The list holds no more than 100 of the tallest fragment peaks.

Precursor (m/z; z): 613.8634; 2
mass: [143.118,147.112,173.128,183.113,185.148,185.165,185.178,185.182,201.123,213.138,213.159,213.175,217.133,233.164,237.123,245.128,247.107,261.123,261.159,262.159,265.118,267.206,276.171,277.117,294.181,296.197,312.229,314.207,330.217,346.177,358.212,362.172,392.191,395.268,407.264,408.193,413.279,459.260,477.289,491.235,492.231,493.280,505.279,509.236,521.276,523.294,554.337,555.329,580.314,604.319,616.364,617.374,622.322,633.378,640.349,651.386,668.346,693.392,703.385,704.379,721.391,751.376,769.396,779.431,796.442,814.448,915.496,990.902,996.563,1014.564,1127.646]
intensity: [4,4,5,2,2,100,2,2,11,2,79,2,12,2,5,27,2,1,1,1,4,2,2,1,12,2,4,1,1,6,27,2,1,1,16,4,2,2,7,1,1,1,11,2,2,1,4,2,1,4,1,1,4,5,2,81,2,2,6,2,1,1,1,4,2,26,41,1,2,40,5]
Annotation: 147.112: y1 +K, 294.181: y2 +F, 407.264: y3 +L, 554.337: y4 +F, 651.386: y5 +P, 814.448: y6 +Y, 915.496: y7 +T, 1014.564: y8 +V, 1127.646: y9 +L, 213.159: b2 +VL, 312.229: b3 +V, 413.279: b4 +T, 276.171: y2-H2O, 996.563: y8-H2O, 395.268: b4-H2O, 185.165: a2, 173.128: int(VT-CO), 183.113: int(VT-H2O), 201.123: int(VT), 217.133: int(PF-CO), 233.164: int(FL-CO), 237.123: int(TY-CO), 245.128: int(PF), 247.107: int(TY-H2O), 261.123: int(YP), 261.159: int(FL), 265.118: int(TY), 296.197: int(LVT-H2O), 314.207: int(LVT), 358.212: int(PFL), 362.172: int(TYP), 408.193: int(YPF), 505.279: int(PFLF), 509.236: int(TYPF), 521.276: int(YPFL)
Candidates, best first:
  VLVTYPFLFK - high, 99%
Chemical formula: C64H95N11O13
Monoisotopic mass: 1225.7111 Da
Precursor error: +0.9 ppm
Cleavages seen: 9 of 9

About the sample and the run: Sample details: organism: Bdellovibrio bacteriovorus; material: cells; extract: whole cell extract; method: Q Exactive, HCD, 120 min gradient. Enzyme used for proteolysis: trypsin. The experiment used HCD for fragmentation.